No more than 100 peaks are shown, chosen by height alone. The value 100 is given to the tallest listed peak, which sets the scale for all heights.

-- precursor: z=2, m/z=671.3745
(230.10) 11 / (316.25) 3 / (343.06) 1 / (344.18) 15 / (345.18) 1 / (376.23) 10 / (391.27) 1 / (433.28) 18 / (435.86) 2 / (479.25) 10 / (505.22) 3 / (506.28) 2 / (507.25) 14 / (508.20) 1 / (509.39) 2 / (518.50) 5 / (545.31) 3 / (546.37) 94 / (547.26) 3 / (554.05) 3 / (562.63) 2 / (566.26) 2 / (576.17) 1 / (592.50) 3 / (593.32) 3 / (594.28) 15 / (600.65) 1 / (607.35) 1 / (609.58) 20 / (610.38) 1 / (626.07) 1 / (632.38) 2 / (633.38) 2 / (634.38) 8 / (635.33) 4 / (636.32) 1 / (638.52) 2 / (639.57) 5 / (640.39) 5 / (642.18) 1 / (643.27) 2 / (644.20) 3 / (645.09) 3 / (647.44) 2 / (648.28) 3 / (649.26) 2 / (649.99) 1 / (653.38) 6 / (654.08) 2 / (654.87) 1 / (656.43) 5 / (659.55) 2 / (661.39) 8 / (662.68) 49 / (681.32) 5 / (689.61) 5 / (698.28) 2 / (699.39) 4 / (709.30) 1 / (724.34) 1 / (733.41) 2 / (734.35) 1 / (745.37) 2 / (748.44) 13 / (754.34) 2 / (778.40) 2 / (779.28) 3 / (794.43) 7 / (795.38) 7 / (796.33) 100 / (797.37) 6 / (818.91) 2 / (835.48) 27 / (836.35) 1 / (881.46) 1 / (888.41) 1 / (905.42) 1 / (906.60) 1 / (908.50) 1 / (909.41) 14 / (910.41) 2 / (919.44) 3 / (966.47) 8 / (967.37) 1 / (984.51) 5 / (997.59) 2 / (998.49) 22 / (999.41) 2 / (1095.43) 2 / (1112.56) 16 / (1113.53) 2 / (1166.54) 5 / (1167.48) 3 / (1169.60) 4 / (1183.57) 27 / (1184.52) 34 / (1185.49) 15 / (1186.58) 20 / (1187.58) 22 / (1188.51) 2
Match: [TMT6plex]-NYSSDLGK[TMT6plex]
Assignment confidence: 0.99
Modified residues: a TMT 6/10/11-plex tag on the N-terminus and a TMT 6/10/11-plex tag on K8 | Calculated monoisotopic mass: 1340.7342 Da | Precursor mass error: +0.2 ppm | Share of listed intensity explained: 57% | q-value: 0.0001 | Source protein: Protein timeless homolog (TIMELESS, Q9UNS1) | Neutral mass: 1340.734 Da | Residues whose order the peaks leave open: none
Fragment matches: 376.23 y1 +K[TMT6plex], 433.28 y2 +G, 546.37 y3 +L, 661.39 y4 +D, 748.44 y5 +S, 835.48 y6 +S, 998.49 y7 +Y, 344.18 b1 +[TMT6plex]-N, 507.25 b2 +Y, 594.28 b3 +S, 681.32 b4 +S, 796.33 b5 +D, 909.41 b6 +L, 966.47 b7 +G, 779.28 b5-17, 316.25 a1, 479.25 a2, 653.38 a4, 662.68 precursor-18(2+), 508.20 b2 M+1, 547.26 y3 M+1, 797.37 b5 M+1, 836.35 y6 M+1, 910.41 b6 M+1, 967.37 b7 M+1, 999.41 y7 M+1

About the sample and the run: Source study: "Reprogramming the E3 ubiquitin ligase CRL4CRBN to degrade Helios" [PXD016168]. Taxonomy: Homo sapiens. Recorded for this sample: run type: fraction series; strain: Jurkat; material: cells; health: T-cell acute lymphoblastic leukemia cell line; time: 4 hours; tmt channels: vehicle (DMSO) x3, ALV1 1 µM, ALV2 1 µM; fraction: 6. Proteolysis: trypsin. Fragmentation: CID; instrument: Orbitrap Fusion Lumos. Fragments were measured at unit resolution, so match them within 0.5 m/z.